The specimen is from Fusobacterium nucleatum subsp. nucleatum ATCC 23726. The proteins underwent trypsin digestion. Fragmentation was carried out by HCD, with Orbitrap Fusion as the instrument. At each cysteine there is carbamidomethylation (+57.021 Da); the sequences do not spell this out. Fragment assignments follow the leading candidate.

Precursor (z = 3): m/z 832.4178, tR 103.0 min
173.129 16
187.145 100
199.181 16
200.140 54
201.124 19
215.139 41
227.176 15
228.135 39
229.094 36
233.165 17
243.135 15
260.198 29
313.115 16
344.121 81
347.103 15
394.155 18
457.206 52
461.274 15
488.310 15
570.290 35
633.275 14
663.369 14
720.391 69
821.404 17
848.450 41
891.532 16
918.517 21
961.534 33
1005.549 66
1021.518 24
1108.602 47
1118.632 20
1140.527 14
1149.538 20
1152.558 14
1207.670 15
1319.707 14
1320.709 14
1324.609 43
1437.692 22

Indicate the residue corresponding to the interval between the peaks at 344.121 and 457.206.
Observed difference: 113.085. Matching residue: leucine or isoleucine (L/I). Residue mass: 113.084.

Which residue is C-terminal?
Lysine, i.e. K.

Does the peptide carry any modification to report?
Negative.

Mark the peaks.
260.198 → y_2
461.274 → y_4
663.369 → y_6
720.391 → y_7
848.450 → y_8
961.534 → y_9
1108.602 → y_10
1207.670 → y_11
229.094 → b_2
344.121 → b_3
457.206 → b_4
570.290 → b_5
347.103 → internal-CGE

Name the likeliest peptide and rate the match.
NNDIIIATCGESVFIQGTTNSIK
Confidence in the match: 99%
Likely co-fragmented peptide: TLENSISSETLDILK, charge 2, m/z 831.95; its peaks: b_2 215.139, y_4 488.310, y_8 918.517, y_9 1005.549, y_10 1118.632, y_12 1319.707